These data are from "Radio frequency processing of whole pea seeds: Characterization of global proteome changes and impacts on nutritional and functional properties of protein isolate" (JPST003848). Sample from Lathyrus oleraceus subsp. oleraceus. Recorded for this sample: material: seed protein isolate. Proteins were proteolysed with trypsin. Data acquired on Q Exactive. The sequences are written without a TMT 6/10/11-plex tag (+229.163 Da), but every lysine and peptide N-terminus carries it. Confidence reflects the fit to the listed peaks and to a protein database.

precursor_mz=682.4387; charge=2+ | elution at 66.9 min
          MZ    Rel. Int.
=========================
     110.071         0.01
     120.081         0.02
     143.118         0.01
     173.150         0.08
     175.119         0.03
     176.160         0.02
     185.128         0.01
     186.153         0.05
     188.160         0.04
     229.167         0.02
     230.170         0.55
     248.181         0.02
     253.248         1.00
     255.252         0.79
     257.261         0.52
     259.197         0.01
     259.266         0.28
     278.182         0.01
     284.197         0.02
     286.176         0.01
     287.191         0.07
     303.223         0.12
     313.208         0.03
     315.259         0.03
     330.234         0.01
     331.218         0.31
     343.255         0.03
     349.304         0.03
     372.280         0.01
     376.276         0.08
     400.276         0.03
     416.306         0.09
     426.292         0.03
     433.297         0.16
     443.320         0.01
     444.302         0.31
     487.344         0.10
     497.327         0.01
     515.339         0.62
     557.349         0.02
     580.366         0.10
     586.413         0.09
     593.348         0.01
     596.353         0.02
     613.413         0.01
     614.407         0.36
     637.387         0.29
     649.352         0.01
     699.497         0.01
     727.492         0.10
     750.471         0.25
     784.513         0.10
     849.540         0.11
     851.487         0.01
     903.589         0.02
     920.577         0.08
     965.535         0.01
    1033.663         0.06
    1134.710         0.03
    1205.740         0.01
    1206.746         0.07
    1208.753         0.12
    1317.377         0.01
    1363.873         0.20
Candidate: TLAVLGFGK (confidence 0.99)
Modifications: only the fixed ones; Chemical formula: C59[13C]8H112N12[15N]2O15; Precursor mass error: -0.9 ppm; Intensity explained: 54%; Protein: D-3-phosphoglycerate dehydrogenase (KIW84_065891, A0A9D4WGM7); Protein positions: 191-199; Taxon: Pisum sativum; Residues whose order the peaks leave open: none
Labelled peaks: Imm-F = 120.081, int(LA) = 185.128, tag ion = 230.170, int(LAV) = 284.197, a1 = 303.223, b1 = 331.218, y1 = 376.276, a2 = 416.306, b2-H2O = 426.292, y2 = 433.297, b2 = 444.302, a3 = 487.344, b3-H2O = 497.327, b3 = 515.339, y3 = 580.366, a4 = 586.413, b4 = 614.407, y4 = 637.387, a5 = 699.497, b5 = 727.492, y5 = 750.471, b6 = 784.513, y6 = 849.540, y7 = 920.577, y8 = 1033.663, p = 1363.873